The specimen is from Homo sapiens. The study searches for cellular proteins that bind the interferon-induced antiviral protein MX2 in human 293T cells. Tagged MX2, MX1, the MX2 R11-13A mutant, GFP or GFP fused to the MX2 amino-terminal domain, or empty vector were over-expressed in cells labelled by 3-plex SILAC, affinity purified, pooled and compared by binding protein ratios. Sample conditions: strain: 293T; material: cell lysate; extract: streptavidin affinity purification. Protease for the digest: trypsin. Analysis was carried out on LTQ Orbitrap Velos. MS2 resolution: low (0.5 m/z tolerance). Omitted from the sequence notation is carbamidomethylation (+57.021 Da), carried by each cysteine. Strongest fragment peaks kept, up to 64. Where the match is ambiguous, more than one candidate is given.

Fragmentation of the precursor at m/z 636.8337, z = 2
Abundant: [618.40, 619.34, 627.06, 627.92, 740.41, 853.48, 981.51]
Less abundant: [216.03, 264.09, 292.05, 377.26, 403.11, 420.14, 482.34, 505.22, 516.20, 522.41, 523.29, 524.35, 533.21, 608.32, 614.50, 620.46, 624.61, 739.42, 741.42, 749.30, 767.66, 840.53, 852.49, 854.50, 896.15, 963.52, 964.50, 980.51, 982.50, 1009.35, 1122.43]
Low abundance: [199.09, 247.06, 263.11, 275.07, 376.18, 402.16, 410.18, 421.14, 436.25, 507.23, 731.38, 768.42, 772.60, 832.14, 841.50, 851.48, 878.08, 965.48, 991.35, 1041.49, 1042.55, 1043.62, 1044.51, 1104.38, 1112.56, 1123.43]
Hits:
  CMQLTDFILK[Label:2H(4)] [firm]
Molecular formula: C56H89[2H]4N13O16S2; Calculated monoisotopic mass: 1271.6556 Da; Mass error: -2.1 ppm; Explained intensity: 60%; Bond coverage: 8 of 9; Protein match: Large ribosomal subunit protein eL14 (RPL14, P50914); Species: Homo sapiens; Measured neutral mass: 1271.653 Da
Matched peaks:
  377.26 y3
  524.35 y4
  740.41 y6
  853.48 y7
  981.51 y8
  1112.56 y9
  292.05 b2
  420.14 b3
  533.21 b4
  749.30 b6
  1009.35 b8
  1122.43 b9
  507.23 y4-NH3
  963.52 y8-H2O
  964.50 y8-NH3
  275.07 b2-NH3
  402.16 b3-H2O
  403.11 b3-NH3
  516.20 b4-NH3
  731.38 b6-H2O
  991.35 b8-H2O
  264.09 a2
  505.22 a4
  627.92 prec-H2O^2+
  421.14 b3 iso1
  741.42 y6 iso1
  854.50 y7 iso1
  965.48 y8-NH3 iso1
  982.50 y8 iso1
  1123.43 b9 iso1